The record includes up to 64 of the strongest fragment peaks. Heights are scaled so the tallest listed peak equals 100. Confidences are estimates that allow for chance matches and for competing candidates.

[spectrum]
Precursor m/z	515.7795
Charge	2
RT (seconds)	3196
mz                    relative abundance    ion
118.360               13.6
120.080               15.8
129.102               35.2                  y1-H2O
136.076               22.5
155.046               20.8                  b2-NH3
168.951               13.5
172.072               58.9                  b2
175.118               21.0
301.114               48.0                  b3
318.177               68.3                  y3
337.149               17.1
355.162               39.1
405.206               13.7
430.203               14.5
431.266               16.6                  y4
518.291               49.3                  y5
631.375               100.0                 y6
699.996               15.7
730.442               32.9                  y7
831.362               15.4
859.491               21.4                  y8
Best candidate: GNEVLSINGK 99%
Formula: C43H75N13O16
Calculated mass: 1029.5455 Da
Precursor mass error: -1.0 ppm
Bond coverage: 6 of 9
Source protein: Pro-interleukin-16 (Il16, O54824)
Residues: 1152-1161
Taxon: Mus musculus
Precursor neutral mass: 1029.544 Da
Residues the ladder does not order: G1-N2, N8-K10

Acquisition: The sample derives from Mus musculus. Digested with trypsin. The instrument in this experiment was Orbitrap Exploris 480; ions were fragmented by HCD.